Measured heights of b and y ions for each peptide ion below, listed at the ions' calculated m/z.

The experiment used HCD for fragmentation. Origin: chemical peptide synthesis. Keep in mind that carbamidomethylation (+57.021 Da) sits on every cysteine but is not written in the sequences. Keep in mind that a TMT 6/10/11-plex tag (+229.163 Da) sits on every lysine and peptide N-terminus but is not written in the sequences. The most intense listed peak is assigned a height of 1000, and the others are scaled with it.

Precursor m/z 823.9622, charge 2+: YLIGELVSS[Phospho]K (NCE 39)
1104.65 (40) [b8]; 1017.62 (260) [b7]; 918.55 (410) [b6]; 805.47 (550) [b5]
676.42 (180) [b4]; 619.40 (430) [b3]; 506.32 (1000) [b2]; 393.23 (990) [b1]
376.28 (310) [y1]

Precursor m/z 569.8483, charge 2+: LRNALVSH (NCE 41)
983.62 (90) [b7]; 896.59 (60) [b6]; 797.52 (280) [b5]; 684.44 (140) [b4]
613.40 (50) [b3]; 499.36 (40) [b2]; 492.31 (50) [b7^2]; 448.80 (70) [b6^2]
399.26 (190) [b5^2]; 343.25 (60) [b1]; 342.72 (150) [b4^2]; 342.18 (30) [y3]
243.11 (280) [y2]; 156.08 (1000) [y1]

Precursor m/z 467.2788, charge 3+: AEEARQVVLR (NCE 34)
630.33 (50) [b4]; 614.40 (130) [y5]; 613.36 (230) [b9^2]; 559.29 (420) [b3]
556.82 (300) [b8^2]; 550.31 (30) [y9^2]; 507.28 (160) [b7^2]; 485.79 (100) [y8^2]
457.75 (60) [b6^2]; 430.25 (150) [b2]; 421.27 (1000) [y7^2]; 393.72 (110) [b5^2]
387.27 (90) [y3]; 385.75 (10) [y6^2]; 301.21 (20) [b1]; 288.20 (40) [y2]
175.12 (250) [y1]

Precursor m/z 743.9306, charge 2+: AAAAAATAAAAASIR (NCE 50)
1115.62 (10) [y13]; 1044.58 (10) [y12]; 973.54 (10) [y11]; 970.55 (10) [b10]
902.51 (20) [y10]; 899.51 (40) [b9]; 831.47 (20) [y9]; 828.48 (50) [b8]
757.44 (120) [b7]; 730.42 (50) [y8]; 659.38 (40) [y7]; 656.39 (450) [b6]
588.35 (40) [y6]; 585.36 (840) [b5]; 517.31 (50) [y5]; 514.32 (890) [b4]
446.27 (60) [y4]; 443.28 (690) [b3]; 416.24 (10) [y9^2]; 375.24 (70) [y3]
372.24 (790) [b2]; 330.20 (30) [y7^2]; 301.21 (1000) [b1]; 288.20 (110) [y2]
175.12 (800) [y1]

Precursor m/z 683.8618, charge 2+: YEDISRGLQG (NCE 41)
974.49 (170) [y9]; 845.45 (180) [y8]; 837.42 (160) [b5]; 750.39 (330) [b4]
730.42 (680) [y7]; 646.35 (30) [b9^2]; 637.30 (1000) [b3]; 617.34 (90) [y6]
582.32 (30) [b8^2]; 530.30 (60) [y5]; 525.77 (40) [b7^2]; 522.28 (160) [b2]
497.26 (70) [b6^2]; 393.23 (130) [b1]; 317.18 (10) [y3]; 204.10 (80) [y2]

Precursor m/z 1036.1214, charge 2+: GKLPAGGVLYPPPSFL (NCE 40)
1414.88 (20) [b10]; 1251.82 (100) [b9]; 1138.73 (200) [b8]; 1039.67 (230) [b7]
982.64 (60) [b6]; 925.62 (70) [b5]; 854.59 (20) [b4]; 757.53 (390) [b3]
657.36 (250) [y6]; 644.45 (560) [b2]; 626.41 (330) [b9^2]; 569.87 (570) [b8^2]
560.31 (1000) [y5]; 463.26 (240) [y4]; 366.20 (40) [y3]; 287.19 (20) [b1]
279.17 (190) [y2]

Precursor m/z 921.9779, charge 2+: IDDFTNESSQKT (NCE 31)
1500.70 (160) [y11]; 1385.67 (180) [y10]; 1366.63 (70) [b10]; 1270.65 (370) [y9]
1238.57 (50) [b9]; 1151.54 (110) [b8]; 1123.58 (170) [y8]; 1064.51 (180) [b7]
1022.53 (130) [y7]; 935.47 (110) [b6]; 908.49 (110) [y6]; 862.45 (550) [b11^2]
821.42 (110) [b5]; 779.45 (280) [y5]; 720.38 (160) [b4]; 692.41 (170) [y4]
605.38 (110) [y3]; 573.31 (1000) [b3]; 477.32 (220) [y2]; 458.28 (490) [b2]
343.25 (260) [b1]

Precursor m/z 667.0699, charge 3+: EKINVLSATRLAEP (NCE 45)
1283.73 (40) [y12]; 1170.65 (80) [y11]; 1056.60 (70) [y10]; 1042.67 (30) [b5]
957.54 (170) [y9]; 943.60 (100) [b4]; 844.45 (210) [y8]; 829.55 (30) [b3]
785.99 (30) [b10^2]; 757.42 (50) [y7]; 716.47 (100) [b2]; 707.94 (90) [b9^2]
686.38 (50) [y6]; 657.41 (150) [b8^2]; 642.37 (20) [y12^2]; 621.89 (320) [b7^2]
578.38 (360) [b6^2]; 521.84 (530) [b5^2]; 472.30 (1000) [b4^2]; 415.28 (170) [b3^2]
359.21 (230) [b1]; 358.74 (280) [b2^2]; 116.07 (370) [y1]

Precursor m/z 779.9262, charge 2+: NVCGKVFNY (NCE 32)
1263.73 (30) [b7]; 1215.64 (310) [y8]; 1116.57 (420) [y7]; 1017.59 (100) [b5]
956.54 (240) [y6]; 899.52 (80) [y5]; 689.39 (1000) [b8^2]; 660.33 (60) [b4]
632.37 (620) [b7^2]; 603.31 (200) [b3]; 558.83 (640) [b6^2]; 509.30 (420) [b5^2]
443.28 (330) [b2]; 344.21 (460) [b1]; 296.12 (30) [y2]